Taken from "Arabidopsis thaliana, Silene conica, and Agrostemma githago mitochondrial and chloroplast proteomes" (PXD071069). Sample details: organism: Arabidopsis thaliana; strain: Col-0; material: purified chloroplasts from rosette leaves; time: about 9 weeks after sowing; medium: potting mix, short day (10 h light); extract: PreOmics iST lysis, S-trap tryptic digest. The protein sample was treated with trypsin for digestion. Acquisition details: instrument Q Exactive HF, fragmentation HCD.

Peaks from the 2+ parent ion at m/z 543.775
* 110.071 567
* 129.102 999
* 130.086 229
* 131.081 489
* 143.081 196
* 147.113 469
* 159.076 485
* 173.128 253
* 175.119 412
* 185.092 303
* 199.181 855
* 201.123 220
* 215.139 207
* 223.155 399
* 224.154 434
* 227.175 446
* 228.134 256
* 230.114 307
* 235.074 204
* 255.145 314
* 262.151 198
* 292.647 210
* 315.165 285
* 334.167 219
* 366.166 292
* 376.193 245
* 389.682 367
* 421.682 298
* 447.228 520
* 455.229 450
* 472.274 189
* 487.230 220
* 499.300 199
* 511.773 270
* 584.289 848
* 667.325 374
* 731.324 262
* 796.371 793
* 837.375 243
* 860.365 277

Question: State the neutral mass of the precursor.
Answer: Multiplying (m/z − 1.00728) by 2 gives a neutral mass of 1085.535 Da.

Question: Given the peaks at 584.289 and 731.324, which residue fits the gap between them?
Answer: That is a gap of 147.035, so it matches methionine (M) with oxidation (residue mass 147.035).

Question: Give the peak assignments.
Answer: {"y1": 175.119, "y2": 262.151, "y3": 376.193, "y4": 447.228, "y5": 584.289, "y5++": 292.647, "y6": 731.324, "y6++": 366.166, "y7": 860.365, "y8++": 487.230, "b2": 227.175, "y6-CH4SO": 667.325, "y6-CH4SO++": 334.167, "y7-CH4SO": 796.371, "y7-H2O++": 421.682, "y8-CH4SO++": 455.229, "a2": 199.181, "prec-CH4SO++": 511.773, "H immonium": 110.071}

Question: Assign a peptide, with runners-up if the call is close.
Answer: LLEM(+15.99)HANSR, 90%

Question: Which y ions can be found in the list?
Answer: y1, y2, y3, y4, y5, y6, y7 and y8.

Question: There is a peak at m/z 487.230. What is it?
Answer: Peak at m/z 487.230, assigned y8++: the last 8 residues (LEMHANSR), charge 2+.